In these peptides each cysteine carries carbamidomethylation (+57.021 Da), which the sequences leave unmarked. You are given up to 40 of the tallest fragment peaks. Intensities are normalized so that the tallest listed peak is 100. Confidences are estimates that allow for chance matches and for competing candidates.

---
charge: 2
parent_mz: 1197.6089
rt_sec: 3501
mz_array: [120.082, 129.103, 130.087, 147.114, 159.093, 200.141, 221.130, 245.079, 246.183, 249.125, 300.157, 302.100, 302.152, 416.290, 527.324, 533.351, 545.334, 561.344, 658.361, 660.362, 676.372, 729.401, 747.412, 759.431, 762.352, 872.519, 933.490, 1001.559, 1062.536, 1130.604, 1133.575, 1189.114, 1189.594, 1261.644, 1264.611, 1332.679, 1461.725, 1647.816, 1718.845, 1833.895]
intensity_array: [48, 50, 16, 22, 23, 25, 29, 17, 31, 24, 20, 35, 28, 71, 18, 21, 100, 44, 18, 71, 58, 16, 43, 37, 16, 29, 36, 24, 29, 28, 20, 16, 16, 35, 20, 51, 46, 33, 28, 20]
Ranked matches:
* KATFLDAWEAMEELVDEGLVK: 99%
Modified residues: none
Monoisotopic mass: 2393.1825 Da
Protein: Aldo-keto reductase family 1 member B10 (AKR1B10, O60218)
Location: 135-155
Species: Homo sapiens
Measured neutral mass: 2393.203 Da
Residues whose order the peaks leave open: K1-A2, T3-L5, G18-L19
Fragment assignments:
120.082 → imm F
129.103 → y1-H2O
130.087 → y1-NH3
147.114 → y1
159.093 → imm W
200.141 → b2
221.130 → int. TF-CO
245.079 → int. DE
246.183 → y2
249.125 → int. TF
300.157 → int. LDA
302.100 → int. DEG
416.290 → y4
527.324 → y5-H2O
533.351 → a5
545.334 → y5
561.344 → b5
658.361 → b6-H2O
660.362 → y6
676.372 → b6
729.401 → b7-H2O
747.412 → b7
759.431 → y7
872.519 → y8
933.490 → b8
1001.559 → y9
1062.536 → b9
1130.604 → y10
1133.575 → b10
1261.644 → y11
1264.611 → b11
1332.679 → y12
1461.725 → y13
1647.816 → y14
1718.845 → y15

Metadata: Sampled organism(s): Homo sapiens. The technique used to fragment the peptides was HCD.